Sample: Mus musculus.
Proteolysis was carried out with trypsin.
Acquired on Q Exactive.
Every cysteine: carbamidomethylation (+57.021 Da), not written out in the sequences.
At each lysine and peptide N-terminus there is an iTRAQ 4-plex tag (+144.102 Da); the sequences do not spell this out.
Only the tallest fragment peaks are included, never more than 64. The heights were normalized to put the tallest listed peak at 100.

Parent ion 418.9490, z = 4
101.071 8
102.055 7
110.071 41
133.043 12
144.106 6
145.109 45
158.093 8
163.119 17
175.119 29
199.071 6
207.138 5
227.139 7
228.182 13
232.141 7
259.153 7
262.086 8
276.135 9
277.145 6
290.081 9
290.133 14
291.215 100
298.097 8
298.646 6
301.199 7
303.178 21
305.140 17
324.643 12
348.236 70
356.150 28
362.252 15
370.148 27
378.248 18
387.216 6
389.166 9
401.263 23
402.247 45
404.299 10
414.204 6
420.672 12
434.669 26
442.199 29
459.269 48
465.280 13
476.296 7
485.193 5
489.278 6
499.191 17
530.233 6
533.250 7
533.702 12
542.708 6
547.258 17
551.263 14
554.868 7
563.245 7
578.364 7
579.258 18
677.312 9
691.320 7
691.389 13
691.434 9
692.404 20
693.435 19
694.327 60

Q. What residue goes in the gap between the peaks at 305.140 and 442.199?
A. The separation is 137.059, consistent with histidine (H) at residue mass 137.059.

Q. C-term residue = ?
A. Lysine (K)

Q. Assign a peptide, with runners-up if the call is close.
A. CHHCEESLQGK
Confidence: 99%
Lower-ranked matches: n/a

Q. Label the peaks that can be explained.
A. [(101.071, "imm Q"), (102.055, "imm E"), (110.071, "imm H"), (133.043, "imm C(cam)"), (145.109, "cleaved tag"), (262.086, "internal-CE-CO"), (277.145, "a1"), (290.081, "internal-CE"), (290.133, "b3²⁺"), (291.215, "y1"), (298.097, "internal-HC"), (305.140, "b1"), (348.236, "y2"), (370.148, "b4²⁺"), (414.204, "a2"), (434.669, "b5²⁺"), (442.199, "b2"), (459.269, "y3-NH3"), (476.296, "y3"), (499.191, "b6²⁺"), (533.702, "b7-H2O²⁺"), (542.708, "b7²⁺"), (551.263, "a3"), (579.258, "b3")]

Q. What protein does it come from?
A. Four and a half LIM domains 4 (Fhl4, Q8CDC8), residues 6 to 16.

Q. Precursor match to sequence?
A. The calculated m/z equals 418.9498; accordingly, the error equals -1.9 ppm.

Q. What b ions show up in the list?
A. b1, b2, b3, b4, b5, b6 and b7.